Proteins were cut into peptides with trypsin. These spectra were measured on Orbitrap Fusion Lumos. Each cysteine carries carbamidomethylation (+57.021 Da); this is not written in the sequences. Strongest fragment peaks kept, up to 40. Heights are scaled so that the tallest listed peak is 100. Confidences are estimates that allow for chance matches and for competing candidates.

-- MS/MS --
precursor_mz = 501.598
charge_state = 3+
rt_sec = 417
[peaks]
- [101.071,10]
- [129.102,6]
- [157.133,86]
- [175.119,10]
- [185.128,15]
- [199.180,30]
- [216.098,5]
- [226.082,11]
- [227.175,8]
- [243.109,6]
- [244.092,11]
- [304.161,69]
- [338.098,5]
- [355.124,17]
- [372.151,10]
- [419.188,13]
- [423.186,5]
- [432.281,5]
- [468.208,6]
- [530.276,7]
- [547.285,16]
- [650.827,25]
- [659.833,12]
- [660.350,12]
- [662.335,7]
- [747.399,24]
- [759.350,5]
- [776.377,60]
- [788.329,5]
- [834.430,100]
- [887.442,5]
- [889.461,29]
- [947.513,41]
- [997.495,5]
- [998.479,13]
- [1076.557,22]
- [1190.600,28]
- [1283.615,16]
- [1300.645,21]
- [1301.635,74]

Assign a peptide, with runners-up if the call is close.
AIQNEISSLKDER
Chance of being right: 0.99

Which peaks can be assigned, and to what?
{"101.071": "Q immonium", "157.133": "a2", "175.119": "y1", "185.128": "b2", "216.098": "int(NE-CO)", "226.082": "int(NE-H2O)", "243.109": "int(QN)", "244.092": "int(NE)", "304.161": "y2", "372.151": "int(QNE)", "419.188": "y3", "547.285": "y4", "650.827": "y11-H2O++", "659.833": "y11++", "747.399": "y6", "834.430": "y7", "947.513": "y8", "1076.557": "y9", "1190.600": "y10", "1300.645": "y11-H2O", "1301.635": "y11-NH3"}

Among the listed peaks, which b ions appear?
b2.